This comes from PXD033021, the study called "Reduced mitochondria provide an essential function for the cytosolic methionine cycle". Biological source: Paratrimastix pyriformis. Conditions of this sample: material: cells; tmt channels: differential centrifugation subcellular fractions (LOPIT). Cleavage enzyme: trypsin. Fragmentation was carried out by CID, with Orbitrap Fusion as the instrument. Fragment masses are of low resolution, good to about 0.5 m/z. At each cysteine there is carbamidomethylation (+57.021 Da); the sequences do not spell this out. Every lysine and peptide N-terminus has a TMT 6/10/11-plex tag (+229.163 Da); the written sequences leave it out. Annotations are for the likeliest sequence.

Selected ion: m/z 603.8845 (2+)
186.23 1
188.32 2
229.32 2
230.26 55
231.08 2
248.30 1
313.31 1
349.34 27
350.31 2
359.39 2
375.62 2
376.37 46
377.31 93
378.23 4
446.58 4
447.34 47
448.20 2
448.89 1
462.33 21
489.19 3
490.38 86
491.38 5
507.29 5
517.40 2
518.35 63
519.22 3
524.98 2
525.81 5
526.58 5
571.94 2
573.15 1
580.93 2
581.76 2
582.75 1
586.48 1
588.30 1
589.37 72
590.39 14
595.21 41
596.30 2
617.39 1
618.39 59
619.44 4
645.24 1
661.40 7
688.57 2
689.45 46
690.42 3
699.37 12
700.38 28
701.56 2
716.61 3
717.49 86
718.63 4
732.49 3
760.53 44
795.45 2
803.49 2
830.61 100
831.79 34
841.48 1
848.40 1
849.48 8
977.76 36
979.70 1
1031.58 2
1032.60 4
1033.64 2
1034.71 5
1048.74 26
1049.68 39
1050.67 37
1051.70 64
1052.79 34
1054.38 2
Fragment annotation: 376.37 (y1), 447.34 (y2), 518.35 (y3), 589.37 (y4), 717.49 (y5), 830.61 (y6), 377.31 (b1), 490.38 (b2), 618.39 (b3), 689.45 (b4), 760.53 (b5), 700.38 (y5-NH3), 349.34 (a1), 462.33 (a2), 661.40 (a4), 732.49 (a5), 803.49 (a6), 595.21 (p-H2O²⁺), 378.23 (b1 isotope), 448.20 (y2 isotope), 491.38 (b2 isotope), 519.22 (y3 isotope), 619.44 (b3 isotope), 690.42 (b4 isotope), 701.56 (y5-NH3 isotope), 718.63 (y5 isotope), 831.79 (y6 isotope)
Candidates, best first: {"FIQAAAK": "99%"}
Modifications: only the fixed ones; Chemical formula: C51[13C]8H97N11[15N]2O13; Theoretical neutral mass: 1205.7538 Da; Error: +0.5 ppm; Bond coverage: 6 of 6; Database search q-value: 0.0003; Protein: Clathrin heavy chain (PAPYR_10260, A0ABQ8U846); Location: 725-731; Taxon: Paratrimastix pyriformis